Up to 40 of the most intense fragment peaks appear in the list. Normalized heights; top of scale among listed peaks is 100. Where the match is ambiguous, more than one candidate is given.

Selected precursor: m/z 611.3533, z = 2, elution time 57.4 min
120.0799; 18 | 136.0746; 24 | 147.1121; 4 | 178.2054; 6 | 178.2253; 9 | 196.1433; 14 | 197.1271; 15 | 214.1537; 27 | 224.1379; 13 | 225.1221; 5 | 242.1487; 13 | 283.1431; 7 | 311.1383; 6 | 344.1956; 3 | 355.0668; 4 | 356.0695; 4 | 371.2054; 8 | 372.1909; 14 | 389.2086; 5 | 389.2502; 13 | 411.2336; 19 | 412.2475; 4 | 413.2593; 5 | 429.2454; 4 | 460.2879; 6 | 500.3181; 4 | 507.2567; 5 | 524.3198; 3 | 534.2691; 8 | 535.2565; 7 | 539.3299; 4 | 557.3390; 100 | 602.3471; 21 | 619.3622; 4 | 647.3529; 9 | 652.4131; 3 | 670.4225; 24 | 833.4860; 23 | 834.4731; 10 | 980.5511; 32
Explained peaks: {"120.0799": "F immonium", "136.0746": "Y immonium", "147.1121": "y1", "214.1537": "a2", "224.1379": "b2-H2O", "225.1221": "b2-NH3", "242.1487": "b2", "283.1431": "internal FY-CO", "311.1383": "internal FY", "371.2054": "b3-H2O", "372.1909": "b3-NH3", "389.2502": "y2", "411.2336": "internal PAK(gg)", "460.2879": "y3", "524.3198": "internal LPAK(gg)", "534.2691": "b4-H2O", "535.2565": "b4-NH3", "539.3299": "y4-H2O", "557.3390": "y4", "602.3471": "p-H2O++", "647.3529": "b5-H2O", "670.4225": "y5", "833.4860": "y6", "980.5511": "y7"}
Plausible peptides:
1. QLFYLPAK(gg)K: 80%
2. QLFYLPAKK(gg): 15%
Protein: Mortality factor 4-like protein 1 (MORF4L1, Q9UBU8) | Neutral mass: 1220.692 Da

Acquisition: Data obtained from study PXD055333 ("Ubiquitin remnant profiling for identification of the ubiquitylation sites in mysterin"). The sample under study is from Homo sapiens. Sample conditions: strain: HEK293T; material: cells; genotype: mysterin ATPase mutant (K2426A/K2775A) overexpression; extract: K-ε-GG ubiquitin remnant peptide enrichment. Protease: trypsin. Fragment spectra were generated by HCD and measured on Orbitrap Fusion Lumos.